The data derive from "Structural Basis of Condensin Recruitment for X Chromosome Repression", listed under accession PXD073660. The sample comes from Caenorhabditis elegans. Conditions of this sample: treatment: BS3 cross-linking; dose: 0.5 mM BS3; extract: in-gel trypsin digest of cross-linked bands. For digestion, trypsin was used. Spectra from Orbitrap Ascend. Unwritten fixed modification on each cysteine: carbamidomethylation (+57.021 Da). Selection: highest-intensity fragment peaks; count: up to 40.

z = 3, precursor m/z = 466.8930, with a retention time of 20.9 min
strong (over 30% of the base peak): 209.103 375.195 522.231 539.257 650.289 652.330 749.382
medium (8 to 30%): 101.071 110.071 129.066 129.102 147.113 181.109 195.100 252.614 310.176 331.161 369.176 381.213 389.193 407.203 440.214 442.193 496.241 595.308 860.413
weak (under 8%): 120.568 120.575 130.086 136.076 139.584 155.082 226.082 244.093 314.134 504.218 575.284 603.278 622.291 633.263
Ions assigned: Imm-Q at 101.071, Imm-H at 110.071, y1-H2O at 129.102, y1-NH3 at 130.086, Imm-Y at 136.076, y1 at 147.113, int. PG at 155.082, a2 at 181.109, b4-H2O 2+ at 195.100, b2 at 209.103, int. DQ at 244.093, b5-H2O 2+ at 252.614, y2 at 310.176, int. PTD at 314.134, int. PGVD at 369.176, y7 2+ at 375.195, y3 at 381.213, b4-H2O at 389.193, b4 at 407.203, int. PGVDA at 440.214, int. PTDQ at 442.193, y4 at 496.241, b5-H2O at 504.218, b5 at 522.231, y5 at 595.308, int. PGVDAY at 603.278, a6 at 622.291, b6-NH3 at 633.263, b6 at 650.289, y6 at 652.330, y7 at 749.382, y8-NH3 at 860.413
Assignment: HAPTDQPGVDAYK
Posterior probability: 0.99
PTMs: none | Calculated mass: 1397.6575 Da | Bond coverage: 10 of 12 | Source protein: Condensin complex subunit capg-1 (capg-1, G5EFJ4) | Location: 584-596 | Protein's organism: Caenorhabditis elegans | Neutral mass: 1397.657 Da